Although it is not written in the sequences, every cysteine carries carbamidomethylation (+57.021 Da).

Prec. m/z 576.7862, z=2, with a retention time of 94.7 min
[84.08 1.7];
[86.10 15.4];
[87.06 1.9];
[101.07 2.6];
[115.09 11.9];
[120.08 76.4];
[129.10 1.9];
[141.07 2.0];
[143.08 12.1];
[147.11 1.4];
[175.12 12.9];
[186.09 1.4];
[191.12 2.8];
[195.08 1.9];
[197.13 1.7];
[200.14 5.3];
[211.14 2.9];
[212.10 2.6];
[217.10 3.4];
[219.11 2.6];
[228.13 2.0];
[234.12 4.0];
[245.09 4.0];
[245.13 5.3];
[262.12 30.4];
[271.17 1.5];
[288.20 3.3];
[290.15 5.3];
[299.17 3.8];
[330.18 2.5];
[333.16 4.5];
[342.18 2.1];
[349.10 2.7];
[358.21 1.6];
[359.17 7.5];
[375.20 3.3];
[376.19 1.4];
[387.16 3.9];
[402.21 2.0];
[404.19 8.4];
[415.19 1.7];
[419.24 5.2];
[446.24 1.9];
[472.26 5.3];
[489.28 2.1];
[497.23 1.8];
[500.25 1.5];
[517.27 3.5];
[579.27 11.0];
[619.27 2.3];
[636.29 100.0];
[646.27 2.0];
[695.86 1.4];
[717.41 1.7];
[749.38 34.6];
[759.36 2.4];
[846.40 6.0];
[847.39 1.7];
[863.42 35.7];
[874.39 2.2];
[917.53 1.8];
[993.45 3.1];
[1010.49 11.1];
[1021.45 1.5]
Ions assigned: {"175.12": "y1 +R", "288.20": "y2 +I", "419.24": "y3 +M", "579.27": "y4 +C", "636.29": "y5 +G", "749.38": "y6 +I", "863.42": "y7 +N", "1010.49": "y8 +F", "143.08": "b2 +AA", "290.15": "b3 +F", "404.19": "b4 +N", "517.27": "b5 +I", "271.17": "y2-17", "402.21": "y3-17", "619.27": "y5-17", "846.40": "y7-17", "993.45": "y8-17", "497.23": "y8-17^2+", "387.16": "b4-17", "500.25": "b5-17", "115.09": "a2", "376.19": "a4", "489.28": "a5", "191.12": "internal AF-28", "200.14": "internal NI-28", "219.11": "internal AF", "228.13": "internal NI", "234.12": "internal FN-28", "262.12": "internal FN", "333.16": "internal AFN", "349.10": "internal GCM", "446.24": "internal AFNI", "86.10": "immonium L/I", "87.06": "immonium N", "120.08": "immonium F"}
Candidate peptides:
- AAFNIGCMIR (99%)
PTMs: only the fixed ones | Formula: C49H81N15O13S2 | Order not shown by the fragments: none

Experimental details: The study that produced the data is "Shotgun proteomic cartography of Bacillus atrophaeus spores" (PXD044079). Species: Bacillus atrophaeus ATCC 9372. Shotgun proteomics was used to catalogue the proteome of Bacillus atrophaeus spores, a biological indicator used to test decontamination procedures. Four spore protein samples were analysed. The sample: strain: ATCC 9372; material: spores; extract: SDS-PAGE single band, trypsin digest. Proteolytic enzyme: trypsin. The mass spectrometer was Q Exactive HF.